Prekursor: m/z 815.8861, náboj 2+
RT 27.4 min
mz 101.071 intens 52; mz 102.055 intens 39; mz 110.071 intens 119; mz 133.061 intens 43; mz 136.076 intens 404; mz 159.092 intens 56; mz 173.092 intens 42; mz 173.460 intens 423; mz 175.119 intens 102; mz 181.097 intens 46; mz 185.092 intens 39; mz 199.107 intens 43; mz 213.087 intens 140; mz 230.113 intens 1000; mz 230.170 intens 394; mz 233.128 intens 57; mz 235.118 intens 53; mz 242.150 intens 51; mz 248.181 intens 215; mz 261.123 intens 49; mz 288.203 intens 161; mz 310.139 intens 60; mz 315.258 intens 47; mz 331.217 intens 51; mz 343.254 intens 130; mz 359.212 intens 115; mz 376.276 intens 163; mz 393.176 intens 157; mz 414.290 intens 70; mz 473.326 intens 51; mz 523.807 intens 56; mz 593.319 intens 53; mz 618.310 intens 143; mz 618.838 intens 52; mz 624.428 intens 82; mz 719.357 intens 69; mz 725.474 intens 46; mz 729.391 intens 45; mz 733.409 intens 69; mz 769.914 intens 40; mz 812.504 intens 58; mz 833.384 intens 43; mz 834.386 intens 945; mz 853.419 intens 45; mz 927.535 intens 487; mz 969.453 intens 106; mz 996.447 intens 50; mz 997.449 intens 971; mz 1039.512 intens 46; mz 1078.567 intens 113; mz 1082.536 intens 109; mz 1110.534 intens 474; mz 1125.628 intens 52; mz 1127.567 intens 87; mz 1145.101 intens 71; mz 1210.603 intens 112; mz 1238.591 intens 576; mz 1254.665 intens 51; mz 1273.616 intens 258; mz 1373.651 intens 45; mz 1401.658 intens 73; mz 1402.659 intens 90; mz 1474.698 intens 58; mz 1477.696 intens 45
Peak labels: y1 133.061 | y2 230.113 | y3 393.176 | b1 343.254 | b3 618.310 | b4 719.357 | b5 834.386 | b6 997.449 | b7 1110.534 | b8 1238.591 | b9 1401.658 | y2-NH3 213.087 | a1 315.258 | a6 969.453 | a7 1082.536 | a8 1210.603 | a9 1373.651 | YP-CO internal 233.128 | IQ internal 242.150 | YP internal 261.123 | imm(Q) 101.071 | imm(Y) 136.076 | tag ion 230.170 | b9 iso1 1402.659
Peptide: (tmt)-IC(cam)DTDYIQYPN [0.99]
Modified residues: a TMT 6/10/11-plex tag on the N-terminus and carbamidomethylation on C2
Molecular formula: C69[13C]4H108N15[15N]O24S
Monoisotopic mass: 1629.7548 Da
Precursor mass error: +1.8 ppm
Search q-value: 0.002
Protein match: Acrosin-binding protein (ACRBP, Q8NEB7)
Location: 476-486
Protein's organism: Homo sapiens
Measured neutral mass: 1629.758 Da
Residues whose order the peaks leave open: C2-D3

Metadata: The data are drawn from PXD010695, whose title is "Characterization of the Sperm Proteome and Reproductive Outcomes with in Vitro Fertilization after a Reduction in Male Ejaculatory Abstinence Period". Taxonomy: Homo sapiens. Experimental condition: material: sperm from semen; clinical group: normal. The peptides result from digestion with trypsin. Mass spectrometer: Orbitrap Fusion. Fragmentation method: HCD.